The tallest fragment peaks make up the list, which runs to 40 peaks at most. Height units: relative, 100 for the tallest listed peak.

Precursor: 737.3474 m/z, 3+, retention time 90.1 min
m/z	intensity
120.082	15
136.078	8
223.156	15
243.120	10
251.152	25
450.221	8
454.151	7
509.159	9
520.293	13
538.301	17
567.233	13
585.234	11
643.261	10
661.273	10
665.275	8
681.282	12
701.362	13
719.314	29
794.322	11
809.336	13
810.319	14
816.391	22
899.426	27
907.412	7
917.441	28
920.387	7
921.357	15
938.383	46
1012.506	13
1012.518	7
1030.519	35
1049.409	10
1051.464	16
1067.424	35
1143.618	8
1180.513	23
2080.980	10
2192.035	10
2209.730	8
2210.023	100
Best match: HLSSLYDTLLEQNLC(+305.07)R
Confidence: 0.85
Competing matches: none of these 0.15
Modified residues: glutathionylation on C15
Formula: C92H148N26O33S2
Calculated mass: 2209.0144 Da
Error: +2.7 ppm
Bonds covered: 9 of 15
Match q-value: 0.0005
Neutral mass: 2209.020 Da
Fragment ions:
- 136.078: immonium Y
- 223.156: a2
- 251.152: b2
- 450.221: b8-18^2+
- 520.293: b5-18
- 538.301: b5
- 701.362: b6
- 810.319: y4
- 816.391: b7
- 899.426: b8-18
- 917.441: b8
- 921.357: y5-17
- 938.383: y5
- 1012.506: b9-18
- 1030.519: b9
- 1049.409: y6-18
- 1067.424: y6
- 1143.618: b10
- 1180.513: y7
- 2210.023: parent

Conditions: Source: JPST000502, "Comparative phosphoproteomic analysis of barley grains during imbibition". The study asks how after-ripening, which reduces grain dormancy, changes phosphosignaling in barley embryos during water imbibition. Freshly harvested and after-ripened half-grains were imbibed for 0, 1, 3 and 10 h, and the phosphoproteomes of the dissected embryos were compared. The protein sample was treated with trypsin for digestion. MS used: TripleTOF 5600.